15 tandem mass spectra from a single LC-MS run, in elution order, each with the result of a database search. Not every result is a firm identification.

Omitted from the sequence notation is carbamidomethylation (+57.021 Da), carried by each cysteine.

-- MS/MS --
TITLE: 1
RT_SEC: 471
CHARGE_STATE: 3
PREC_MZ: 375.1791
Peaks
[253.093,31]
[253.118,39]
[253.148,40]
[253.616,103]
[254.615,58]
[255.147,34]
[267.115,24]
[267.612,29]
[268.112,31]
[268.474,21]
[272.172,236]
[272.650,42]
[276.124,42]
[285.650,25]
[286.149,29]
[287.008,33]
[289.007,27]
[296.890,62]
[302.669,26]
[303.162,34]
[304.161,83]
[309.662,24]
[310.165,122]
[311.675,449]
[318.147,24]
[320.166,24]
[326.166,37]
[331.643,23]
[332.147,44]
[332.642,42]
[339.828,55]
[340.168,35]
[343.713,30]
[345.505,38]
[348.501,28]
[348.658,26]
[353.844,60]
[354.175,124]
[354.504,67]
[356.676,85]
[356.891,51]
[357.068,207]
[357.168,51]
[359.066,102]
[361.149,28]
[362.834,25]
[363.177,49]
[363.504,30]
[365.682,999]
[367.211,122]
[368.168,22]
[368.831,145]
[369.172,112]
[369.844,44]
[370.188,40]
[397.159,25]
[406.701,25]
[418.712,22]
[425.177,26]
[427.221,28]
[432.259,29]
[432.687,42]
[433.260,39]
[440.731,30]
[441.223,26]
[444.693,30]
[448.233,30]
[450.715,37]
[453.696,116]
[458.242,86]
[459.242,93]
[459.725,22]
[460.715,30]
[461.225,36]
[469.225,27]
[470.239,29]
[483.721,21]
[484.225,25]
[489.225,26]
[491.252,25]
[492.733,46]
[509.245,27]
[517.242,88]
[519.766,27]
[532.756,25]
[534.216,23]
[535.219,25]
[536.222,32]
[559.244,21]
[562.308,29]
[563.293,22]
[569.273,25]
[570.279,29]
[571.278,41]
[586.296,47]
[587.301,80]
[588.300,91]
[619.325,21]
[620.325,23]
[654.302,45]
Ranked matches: not identified

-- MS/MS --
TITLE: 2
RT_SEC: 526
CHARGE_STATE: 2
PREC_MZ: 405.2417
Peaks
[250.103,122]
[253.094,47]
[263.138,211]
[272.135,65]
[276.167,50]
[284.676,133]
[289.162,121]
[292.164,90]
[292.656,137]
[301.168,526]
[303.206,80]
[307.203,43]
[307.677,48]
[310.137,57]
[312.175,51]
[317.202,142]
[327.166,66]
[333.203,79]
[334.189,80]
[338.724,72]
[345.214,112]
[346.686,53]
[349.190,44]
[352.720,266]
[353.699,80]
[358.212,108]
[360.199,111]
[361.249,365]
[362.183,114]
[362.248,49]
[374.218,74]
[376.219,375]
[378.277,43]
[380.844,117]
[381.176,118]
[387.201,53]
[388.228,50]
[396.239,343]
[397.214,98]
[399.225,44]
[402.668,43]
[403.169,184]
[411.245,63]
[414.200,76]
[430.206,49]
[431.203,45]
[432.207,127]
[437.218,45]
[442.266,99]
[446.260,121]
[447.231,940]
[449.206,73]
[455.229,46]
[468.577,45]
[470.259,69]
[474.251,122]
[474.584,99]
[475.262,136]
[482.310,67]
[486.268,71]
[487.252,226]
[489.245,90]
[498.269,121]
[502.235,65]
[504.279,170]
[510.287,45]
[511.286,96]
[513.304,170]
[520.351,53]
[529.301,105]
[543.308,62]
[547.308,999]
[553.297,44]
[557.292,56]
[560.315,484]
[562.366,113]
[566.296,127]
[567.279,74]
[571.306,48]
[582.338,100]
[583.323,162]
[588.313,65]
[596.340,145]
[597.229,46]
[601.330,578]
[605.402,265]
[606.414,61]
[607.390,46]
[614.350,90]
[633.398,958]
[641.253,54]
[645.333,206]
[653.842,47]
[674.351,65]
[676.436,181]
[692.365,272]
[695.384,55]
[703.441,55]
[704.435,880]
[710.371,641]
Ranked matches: no confident match
Part of the spectrum fits: AKLEATPQGTAK (3+), giving y4 376.22, b4 442.27, y5 504.28, b5 513.30, y6 601.33, b6 614.35

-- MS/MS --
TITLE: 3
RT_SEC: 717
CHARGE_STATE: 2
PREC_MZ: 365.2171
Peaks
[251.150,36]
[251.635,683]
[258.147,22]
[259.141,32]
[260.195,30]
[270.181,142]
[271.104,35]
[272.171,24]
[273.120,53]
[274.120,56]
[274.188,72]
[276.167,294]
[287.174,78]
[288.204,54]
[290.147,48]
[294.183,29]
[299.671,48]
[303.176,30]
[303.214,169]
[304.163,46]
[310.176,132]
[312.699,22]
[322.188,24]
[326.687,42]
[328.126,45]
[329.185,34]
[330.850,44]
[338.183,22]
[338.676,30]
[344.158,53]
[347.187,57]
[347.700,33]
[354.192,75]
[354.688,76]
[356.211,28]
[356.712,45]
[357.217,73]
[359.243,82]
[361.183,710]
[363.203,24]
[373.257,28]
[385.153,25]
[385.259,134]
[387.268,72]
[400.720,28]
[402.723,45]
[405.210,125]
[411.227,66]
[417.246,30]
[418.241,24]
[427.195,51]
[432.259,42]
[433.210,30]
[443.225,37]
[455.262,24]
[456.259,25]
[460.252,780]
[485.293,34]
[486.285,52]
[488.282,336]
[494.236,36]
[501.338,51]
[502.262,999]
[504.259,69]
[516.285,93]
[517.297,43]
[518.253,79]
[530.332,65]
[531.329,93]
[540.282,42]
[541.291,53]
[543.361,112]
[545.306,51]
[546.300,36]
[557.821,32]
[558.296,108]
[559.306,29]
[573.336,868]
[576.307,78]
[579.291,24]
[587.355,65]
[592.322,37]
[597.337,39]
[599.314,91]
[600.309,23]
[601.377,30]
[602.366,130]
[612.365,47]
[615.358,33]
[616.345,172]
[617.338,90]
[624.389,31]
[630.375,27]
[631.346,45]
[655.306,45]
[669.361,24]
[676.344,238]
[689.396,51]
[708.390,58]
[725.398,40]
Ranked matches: no reliable match

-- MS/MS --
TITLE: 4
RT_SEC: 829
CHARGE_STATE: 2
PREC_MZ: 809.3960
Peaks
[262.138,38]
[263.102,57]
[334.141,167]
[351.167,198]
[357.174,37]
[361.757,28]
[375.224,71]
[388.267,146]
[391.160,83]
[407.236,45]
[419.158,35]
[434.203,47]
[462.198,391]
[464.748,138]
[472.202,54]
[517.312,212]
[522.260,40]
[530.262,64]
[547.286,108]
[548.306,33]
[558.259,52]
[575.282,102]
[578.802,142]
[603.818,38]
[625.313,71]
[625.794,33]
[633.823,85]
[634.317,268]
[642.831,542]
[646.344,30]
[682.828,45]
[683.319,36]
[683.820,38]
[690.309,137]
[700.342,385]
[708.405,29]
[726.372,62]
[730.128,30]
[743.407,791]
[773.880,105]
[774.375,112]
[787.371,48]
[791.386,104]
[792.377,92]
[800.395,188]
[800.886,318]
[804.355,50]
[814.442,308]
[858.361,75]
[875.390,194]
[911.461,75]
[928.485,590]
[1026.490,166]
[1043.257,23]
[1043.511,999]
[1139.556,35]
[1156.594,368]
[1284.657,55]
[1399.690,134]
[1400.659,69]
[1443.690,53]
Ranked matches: unknown

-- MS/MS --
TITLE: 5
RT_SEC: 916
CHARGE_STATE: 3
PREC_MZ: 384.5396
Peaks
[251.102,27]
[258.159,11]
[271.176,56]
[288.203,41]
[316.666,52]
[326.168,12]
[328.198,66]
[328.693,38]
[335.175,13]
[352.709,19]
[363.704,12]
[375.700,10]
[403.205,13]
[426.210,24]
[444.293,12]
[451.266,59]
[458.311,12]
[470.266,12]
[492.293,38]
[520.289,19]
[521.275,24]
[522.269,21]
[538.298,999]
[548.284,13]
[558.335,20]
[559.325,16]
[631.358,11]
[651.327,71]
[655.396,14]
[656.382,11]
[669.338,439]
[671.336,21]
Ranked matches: no confident match

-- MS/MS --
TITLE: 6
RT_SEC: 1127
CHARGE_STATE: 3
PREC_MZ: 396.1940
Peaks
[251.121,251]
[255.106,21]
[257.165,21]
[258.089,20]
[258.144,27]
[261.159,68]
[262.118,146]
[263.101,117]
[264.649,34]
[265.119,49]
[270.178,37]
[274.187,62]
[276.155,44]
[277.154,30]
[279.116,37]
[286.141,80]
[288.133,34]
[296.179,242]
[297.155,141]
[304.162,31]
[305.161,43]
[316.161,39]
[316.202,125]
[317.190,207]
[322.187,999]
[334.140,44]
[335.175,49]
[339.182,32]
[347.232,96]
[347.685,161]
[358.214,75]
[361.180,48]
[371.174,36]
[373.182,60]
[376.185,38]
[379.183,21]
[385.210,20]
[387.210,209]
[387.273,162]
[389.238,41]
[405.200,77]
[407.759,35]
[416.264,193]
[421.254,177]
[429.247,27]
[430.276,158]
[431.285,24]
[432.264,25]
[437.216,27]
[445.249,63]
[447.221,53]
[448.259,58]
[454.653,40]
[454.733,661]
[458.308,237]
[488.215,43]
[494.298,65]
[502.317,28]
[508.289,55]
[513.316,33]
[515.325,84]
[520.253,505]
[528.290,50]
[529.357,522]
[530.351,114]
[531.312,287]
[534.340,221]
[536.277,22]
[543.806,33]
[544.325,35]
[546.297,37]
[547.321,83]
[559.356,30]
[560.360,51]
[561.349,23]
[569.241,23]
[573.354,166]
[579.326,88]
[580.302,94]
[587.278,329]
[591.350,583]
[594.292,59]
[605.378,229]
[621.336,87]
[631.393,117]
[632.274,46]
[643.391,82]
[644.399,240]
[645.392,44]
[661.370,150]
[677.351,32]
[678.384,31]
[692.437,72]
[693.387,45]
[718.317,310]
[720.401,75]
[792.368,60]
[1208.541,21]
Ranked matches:
1. FMVDRTDFR [fairly high]
Formula: C52H79N15O15S | Mass error: +0.1 ppm | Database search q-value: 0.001
Fragment ions: y2 322.19, y7 2+ 454.73, y8 2+ 520.25, a2 251.12, y5 2+ 347.69, y6 2+ 405.20, y6-NH3 792.37, int(DRT) 373.18, y2-NH3 305.16, b2 279.12, y3 437.22

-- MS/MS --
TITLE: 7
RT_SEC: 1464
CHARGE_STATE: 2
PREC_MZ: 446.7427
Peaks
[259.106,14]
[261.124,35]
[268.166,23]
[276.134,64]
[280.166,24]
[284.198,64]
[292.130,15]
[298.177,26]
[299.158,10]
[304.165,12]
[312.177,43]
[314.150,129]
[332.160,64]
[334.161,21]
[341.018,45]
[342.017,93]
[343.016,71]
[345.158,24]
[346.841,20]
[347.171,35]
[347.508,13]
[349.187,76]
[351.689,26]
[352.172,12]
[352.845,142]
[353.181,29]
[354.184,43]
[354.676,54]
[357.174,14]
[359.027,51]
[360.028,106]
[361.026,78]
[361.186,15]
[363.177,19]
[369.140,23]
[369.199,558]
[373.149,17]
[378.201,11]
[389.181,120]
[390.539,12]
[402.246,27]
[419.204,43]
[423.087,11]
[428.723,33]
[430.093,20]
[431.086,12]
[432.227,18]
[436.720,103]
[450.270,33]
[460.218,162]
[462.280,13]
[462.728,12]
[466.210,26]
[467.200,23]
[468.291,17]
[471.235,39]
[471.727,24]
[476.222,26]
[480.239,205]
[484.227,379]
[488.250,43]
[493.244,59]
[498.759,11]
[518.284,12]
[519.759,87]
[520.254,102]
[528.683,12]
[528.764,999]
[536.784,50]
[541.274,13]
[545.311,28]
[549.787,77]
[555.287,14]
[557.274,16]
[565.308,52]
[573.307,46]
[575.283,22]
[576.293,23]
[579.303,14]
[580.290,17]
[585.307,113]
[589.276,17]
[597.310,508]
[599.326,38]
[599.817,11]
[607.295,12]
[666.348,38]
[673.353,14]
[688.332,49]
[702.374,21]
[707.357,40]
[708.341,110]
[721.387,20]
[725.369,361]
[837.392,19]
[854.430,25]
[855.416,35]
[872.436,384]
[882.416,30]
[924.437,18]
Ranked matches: unknown
Part of the spectrum fits: VALPSFQLDGHR (3+), giving b3 284.20, y2 312.18, y3 369.20, y4 484.23, y5 597.31, y6 725.37, y7 872.44

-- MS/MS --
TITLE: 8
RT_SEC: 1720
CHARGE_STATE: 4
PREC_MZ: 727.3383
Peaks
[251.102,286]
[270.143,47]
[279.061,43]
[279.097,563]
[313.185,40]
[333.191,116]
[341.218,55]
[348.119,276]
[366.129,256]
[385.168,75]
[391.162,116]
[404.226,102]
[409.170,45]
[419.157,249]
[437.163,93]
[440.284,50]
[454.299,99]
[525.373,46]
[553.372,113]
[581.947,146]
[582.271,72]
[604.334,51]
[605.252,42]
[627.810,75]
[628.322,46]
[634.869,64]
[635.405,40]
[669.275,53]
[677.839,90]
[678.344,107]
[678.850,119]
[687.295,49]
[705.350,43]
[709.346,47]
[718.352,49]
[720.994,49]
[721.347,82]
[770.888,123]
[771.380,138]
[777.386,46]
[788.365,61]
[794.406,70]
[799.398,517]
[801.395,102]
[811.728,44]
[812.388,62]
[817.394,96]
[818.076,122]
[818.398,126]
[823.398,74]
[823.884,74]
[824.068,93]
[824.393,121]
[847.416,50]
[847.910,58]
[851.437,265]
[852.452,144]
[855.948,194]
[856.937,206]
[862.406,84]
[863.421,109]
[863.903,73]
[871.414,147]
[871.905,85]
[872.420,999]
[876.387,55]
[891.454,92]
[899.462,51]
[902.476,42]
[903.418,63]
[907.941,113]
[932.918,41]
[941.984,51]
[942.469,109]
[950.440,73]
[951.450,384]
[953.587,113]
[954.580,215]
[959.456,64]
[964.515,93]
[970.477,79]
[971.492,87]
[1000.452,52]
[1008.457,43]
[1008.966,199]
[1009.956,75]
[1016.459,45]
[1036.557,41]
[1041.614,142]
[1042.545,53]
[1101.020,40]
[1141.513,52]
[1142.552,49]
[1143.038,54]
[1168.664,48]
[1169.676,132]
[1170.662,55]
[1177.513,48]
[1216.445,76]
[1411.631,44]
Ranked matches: unknown

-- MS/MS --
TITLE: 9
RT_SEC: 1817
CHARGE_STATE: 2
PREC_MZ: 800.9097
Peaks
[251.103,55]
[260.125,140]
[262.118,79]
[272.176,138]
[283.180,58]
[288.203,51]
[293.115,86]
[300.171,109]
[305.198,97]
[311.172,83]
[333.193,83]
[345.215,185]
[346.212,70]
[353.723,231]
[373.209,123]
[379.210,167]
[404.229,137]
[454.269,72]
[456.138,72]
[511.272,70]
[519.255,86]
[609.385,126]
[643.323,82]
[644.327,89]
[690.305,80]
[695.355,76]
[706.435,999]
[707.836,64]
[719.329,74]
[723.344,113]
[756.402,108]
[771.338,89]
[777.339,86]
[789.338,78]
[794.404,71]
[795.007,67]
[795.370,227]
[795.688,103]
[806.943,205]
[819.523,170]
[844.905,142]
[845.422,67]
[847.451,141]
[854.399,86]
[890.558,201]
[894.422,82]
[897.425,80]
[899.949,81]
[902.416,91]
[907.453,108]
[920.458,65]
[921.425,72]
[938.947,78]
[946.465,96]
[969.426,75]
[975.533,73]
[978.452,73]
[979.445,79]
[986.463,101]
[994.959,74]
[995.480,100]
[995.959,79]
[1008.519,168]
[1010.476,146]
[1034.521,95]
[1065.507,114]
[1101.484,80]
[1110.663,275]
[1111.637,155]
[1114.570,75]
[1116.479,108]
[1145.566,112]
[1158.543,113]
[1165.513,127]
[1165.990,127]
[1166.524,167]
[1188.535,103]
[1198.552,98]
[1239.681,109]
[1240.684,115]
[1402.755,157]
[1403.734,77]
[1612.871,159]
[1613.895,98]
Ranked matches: no reliable match

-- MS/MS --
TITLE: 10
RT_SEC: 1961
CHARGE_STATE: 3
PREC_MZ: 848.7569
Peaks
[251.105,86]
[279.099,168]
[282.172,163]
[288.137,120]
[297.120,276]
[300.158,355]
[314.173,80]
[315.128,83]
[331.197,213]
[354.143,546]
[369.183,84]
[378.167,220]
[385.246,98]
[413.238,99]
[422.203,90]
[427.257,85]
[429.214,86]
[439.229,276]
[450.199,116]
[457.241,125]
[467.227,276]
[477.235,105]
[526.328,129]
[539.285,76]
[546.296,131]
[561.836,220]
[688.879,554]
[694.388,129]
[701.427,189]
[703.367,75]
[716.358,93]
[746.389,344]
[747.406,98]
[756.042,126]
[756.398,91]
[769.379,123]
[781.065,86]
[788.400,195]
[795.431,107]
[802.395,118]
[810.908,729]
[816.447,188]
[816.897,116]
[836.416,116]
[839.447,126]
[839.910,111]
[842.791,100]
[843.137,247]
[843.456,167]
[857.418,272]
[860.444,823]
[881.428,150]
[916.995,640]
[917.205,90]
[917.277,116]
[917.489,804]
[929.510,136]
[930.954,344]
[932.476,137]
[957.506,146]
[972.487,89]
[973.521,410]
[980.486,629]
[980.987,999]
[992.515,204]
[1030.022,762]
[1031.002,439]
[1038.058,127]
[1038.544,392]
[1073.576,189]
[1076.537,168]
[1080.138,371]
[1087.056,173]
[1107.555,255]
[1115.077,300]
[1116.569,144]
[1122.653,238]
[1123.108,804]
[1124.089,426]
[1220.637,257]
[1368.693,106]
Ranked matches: no confident match

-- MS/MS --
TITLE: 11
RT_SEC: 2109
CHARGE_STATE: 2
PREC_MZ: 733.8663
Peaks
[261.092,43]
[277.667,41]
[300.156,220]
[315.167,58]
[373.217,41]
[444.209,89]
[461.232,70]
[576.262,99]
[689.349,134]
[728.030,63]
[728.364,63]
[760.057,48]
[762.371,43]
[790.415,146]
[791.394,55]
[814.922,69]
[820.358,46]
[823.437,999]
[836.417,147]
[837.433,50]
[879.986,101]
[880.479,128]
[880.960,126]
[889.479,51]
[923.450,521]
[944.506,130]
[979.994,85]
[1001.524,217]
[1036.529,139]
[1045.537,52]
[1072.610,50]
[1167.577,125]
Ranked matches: unknown

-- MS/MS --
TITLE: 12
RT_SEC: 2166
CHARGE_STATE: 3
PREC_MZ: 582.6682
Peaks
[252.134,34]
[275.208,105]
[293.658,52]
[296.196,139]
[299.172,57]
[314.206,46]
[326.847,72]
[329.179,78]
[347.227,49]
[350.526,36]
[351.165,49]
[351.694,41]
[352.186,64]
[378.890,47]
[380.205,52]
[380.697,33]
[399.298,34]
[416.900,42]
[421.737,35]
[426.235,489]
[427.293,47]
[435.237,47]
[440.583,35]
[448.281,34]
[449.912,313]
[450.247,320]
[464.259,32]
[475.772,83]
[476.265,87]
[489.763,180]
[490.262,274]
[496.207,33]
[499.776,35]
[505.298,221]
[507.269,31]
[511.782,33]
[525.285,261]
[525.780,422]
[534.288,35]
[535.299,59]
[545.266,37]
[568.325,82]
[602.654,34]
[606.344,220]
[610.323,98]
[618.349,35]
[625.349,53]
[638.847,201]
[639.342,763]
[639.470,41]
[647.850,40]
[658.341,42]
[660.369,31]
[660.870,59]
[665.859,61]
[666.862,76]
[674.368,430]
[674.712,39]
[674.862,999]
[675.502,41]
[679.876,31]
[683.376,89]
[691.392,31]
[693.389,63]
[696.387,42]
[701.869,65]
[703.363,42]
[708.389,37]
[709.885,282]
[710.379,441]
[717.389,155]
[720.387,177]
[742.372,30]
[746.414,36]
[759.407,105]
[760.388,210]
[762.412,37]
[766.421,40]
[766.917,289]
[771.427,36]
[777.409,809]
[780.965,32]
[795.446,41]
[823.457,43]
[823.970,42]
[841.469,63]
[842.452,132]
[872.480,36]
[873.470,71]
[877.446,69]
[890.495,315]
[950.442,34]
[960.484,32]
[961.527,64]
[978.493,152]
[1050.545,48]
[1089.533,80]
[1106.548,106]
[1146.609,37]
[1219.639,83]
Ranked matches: no confident match
Part of the spectrum fits: QPAAVHALAHAINAALGNTGTTVK (4+), giving y3 347.23, y5 505.30, y6 606.34, y7 720.39, y8 777.41, y9 890.50, y10 961.53, y12 1146.61

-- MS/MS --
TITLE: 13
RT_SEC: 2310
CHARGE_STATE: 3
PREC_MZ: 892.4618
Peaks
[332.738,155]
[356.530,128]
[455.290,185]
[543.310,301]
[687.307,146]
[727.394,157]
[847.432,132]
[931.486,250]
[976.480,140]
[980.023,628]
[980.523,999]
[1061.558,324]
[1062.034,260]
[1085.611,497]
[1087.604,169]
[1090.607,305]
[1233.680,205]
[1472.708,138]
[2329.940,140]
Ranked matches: none found

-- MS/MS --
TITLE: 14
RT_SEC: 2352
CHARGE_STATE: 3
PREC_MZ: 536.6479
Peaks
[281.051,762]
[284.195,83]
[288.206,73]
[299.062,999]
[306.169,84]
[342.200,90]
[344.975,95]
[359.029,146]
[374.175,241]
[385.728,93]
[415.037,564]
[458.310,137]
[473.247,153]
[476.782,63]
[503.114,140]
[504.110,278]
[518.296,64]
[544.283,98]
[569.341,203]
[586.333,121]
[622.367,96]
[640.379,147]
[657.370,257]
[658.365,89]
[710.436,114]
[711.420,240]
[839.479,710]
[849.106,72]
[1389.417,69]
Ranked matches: not identified

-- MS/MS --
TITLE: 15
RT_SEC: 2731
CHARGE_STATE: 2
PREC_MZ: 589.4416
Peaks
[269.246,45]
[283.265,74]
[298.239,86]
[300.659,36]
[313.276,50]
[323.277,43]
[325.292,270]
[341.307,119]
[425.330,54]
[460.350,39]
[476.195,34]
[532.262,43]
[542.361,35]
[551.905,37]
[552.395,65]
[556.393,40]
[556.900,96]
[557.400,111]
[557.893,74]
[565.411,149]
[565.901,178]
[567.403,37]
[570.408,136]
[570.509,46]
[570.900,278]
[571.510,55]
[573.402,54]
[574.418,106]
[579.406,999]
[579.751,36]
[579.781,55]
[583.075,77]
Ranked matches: none found

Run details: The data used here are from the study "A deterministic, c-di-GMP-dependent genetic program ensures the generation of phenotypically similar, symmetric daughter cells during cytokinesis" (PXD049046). Species: Myxococcus xanthus. Sample conditions: material: cells; treatment: biotin 100 µM and cephalexin 35 µg/ml; time: 4 h; medium: 1% CTT liquid medium; extract: streptavidin enrichment of biotinylated proteins, on-bead tryptic digest. The digestion used trypsin. Mass spectrometer: Orbitrap Exploris 480. Fragmentation method: HCD.